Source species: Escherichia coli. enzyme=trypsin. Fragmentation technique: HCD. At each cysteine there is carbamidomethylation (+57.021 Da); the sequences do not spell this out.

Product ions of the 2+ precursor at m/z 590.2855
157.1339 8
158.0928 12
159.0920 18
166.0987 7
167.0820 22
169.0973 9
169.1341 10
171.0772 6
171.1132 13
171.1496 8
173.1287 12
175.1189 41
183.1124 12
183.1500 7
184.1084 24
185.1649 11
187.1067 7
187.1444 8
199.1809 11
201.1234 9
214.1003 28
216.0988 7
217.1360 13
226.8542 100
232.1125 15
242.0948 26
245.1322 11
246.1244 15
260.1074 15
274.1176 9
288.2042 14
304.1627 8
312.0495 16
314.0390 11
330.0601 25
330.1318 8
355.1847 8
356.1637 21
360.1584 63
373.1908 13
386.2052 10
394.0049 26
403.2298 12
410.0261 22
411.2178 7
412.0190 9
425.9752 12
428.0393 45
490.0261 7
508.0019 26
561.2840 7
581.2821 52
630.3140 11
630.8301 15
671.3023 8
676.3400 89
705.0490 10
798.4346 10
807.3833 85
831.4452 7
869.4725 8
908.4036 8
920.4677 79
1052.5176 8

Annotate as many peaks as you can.
| m/z | ion |
|---|---|
| 158.0928 | y1-NH3 |
| 159.0920 | imm W |
| 175.1189 | y1 |
| 217.1360 | internal ML-CO |
| 232.1125 | a2 |
| 242.0948 | b2-H2O |
| 245.1322 | internal ML |
| 246.1244 | internal SW-CO |
| 260.1074 | b2 |
| 274.1176 | internal SW |
| 304.1627 | y2 |
| 355.1847 | b3-H2O |
| 356.1637 | b3-NH3 |
| 373.1908 | b3 |
| 386.2052 | y3-NH3 |
| 403.2298 | y3 |
| 581.2821 | parent-H2O++ |
| 676.3400 | y5 |
| 807.3833 | y6 |
| 920.4677 | y7 |

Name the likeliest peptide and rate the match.
  QMLMSWVER, 0.99

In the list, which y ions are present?
y1, y2, y3, y5, y6 and y7.

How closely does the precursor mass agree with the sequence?
With a calculated m/z of 590.2861, the error comes to -1.0 ppm.